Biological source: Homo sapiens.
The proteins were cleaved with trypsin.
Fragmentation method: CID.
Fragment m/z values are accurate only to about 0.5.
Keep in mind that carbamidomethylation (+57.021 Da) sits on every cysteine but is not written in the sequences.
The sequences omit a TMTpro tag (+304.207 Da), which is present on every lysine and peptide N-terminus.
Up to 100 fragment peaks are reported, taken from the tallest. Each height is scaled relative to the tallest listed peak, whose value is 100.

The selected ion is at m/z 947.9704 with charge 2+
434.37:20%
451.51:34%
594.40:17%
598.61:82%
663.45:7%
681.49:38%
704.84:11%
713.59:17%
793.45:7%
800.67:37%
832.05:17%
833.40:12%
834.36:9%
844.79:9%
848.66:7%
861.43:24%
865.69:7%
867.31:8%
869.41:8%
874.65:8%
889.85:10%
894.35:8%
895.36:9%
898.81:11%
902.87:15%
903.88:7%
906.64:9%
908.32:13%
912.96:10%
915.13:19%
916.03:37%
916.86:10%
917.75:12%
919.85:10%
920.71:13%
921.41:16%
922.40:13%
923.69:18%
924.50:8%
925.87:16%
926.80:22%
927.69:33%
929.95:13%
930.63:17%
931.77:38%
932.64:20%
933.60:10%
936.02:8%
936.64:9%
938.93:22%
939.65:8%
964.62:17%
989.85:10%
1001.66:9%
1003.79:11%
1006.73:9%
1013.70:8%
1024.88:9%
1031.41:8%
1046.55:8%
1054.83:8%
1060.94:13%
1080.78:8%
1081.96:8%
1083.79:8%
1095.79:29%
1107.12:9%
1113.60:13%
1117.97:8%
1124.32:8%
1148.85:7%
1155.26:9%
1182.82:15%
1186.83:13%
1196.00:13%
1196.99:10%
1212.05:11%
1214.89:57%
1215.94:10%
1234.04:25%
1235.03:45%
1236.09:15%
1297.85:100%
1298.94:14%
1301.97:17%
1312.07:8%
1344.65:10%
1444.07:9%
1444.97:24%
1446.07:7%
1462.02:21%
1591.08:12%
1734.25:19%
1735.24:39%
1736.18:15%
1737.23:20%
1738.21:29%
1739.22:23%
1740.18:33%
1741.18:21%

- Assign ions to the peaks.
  {"451.51": "y1 +K", "598.61": "y2 +F", "713.59": "y3 +D", "800.67": "y4 +S", "931.77": "y5 +M", "1117.97": "y6 +W", "1214.89": "y7 +P", "1301.97": "y8 +S", "1462.02": "y9 +C", "434.37": "b1 +E", "594.40": "b2 +C", "681.49": "b3 +S", "964.62": "b5 +PW", "1095.79": "b6 +M", "1182.82": "b7 +S", "1297.85": "b8 +D", "663.45": "b3-H2O", "1444.97": "b9 or y9-NH3", "932.64": "y5 iso1", "1215.94": "y7 iso1", "1298.94": "b8 iso1"}

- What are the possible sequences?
  ECSPWMSDFK
P(correct): 99%

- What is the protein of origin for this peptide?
  DNA-dependent protein kinase catalytic subunit (PRKDC, P78527), residues 3682 to 3691.

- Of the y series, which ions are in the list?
  y1, y2, y3, y4, y5, y6, y7, y8 and y9.

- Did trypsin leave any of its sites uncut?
  No site was missed.

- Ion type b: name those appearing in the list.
  b1, b2, b3, b5, b6, b7 and b8.